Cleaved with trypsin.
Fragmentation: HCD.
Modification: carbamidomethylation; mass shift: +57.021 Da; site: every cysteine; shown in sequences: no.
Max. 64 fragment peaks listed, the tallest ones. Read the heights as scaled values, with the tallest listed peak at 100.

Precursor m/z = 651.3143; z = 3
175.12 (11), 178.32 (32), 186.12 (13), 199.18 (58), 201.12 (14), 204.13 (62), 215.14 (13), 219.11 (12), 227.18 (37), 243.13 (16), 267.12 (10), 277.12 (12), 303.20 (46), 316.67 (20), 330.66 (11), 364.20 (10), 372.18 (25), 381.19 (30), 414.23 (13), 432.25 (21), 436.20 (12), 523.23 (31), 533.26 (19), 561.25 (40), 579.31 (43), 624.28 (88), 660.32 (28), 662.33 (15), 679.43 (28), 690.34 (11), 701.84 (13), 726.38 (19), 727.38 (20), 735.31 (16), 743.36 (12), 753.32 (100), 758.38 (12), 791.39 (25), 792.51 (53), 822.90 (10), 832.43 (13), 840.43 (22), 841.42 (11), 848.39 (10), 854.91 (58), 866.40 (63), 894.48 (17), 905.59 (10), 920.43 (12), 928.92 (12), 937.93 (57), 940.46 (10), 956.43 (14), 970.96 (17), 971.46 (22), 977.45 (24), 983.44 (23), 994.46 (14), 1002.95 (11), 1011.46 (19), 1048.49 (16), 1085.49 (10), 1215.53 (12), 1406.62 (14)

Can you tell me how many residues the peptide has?
Its length is 17 residues.

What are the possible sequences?
LILEDTDGTQLETSCTR, 99%

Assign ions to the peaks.
y1 175.12
y3 436.20
y4 523.23
y5 624.28
y6 753.32
y7 866.40
y8 994.46
b2 227.18
y6-H2O 735.31
y7-H2O 848.39
b9-H2O 940.46
a2 199.18
Looks chimeric with: GTQHHVTMPARDALEDDFFEVGK/4 at m/z 650.81, with y2 204.13, y3 303.20, y4 432.25, b5 561.25, y5 579.31, b6 660.32, y6 726.38, y8 956.43, y9 1085.49